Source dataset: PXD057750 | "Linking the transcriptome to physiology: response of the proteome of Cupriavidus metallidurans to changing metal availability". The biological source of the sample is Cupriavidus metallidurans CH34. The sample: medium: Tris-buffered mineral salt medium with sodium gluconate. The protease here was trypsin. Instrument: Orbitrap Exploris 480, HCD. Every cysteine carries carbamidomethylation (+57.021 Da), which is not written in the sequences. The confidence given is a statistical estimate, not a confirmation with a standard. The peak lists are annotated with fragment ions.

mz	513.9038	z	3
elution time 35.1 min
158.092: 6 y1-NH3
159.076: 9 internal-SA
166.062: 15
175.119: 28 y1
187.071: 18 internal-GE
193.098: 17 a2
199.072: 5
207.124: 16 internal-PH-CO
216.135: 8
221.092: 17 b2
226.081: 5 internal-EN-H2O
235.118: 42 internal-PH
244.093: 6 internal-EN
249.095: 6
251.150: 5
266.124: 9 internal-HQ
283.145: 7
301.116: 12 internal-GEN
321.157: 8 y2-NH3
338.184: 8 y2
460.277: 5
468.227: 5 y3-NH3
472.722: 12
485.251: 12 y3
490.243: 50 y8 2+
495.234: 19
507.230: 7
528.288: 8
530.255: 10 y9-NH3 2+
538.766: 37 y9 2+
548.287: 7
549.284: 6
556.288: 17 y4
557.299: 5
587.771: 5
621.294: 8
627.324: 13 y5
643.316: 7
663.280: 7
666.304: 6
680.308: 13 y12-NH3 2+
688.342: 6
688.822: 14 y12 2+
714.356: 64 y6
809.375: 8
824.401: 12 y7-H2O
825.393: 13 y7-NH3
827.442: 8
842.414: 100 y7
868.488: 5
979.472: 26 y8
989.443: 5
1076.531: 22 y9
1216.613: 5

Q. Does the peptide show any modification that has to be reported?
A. No.

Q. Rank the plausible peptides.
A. YGENPHQSAAFYR
How sure: 99%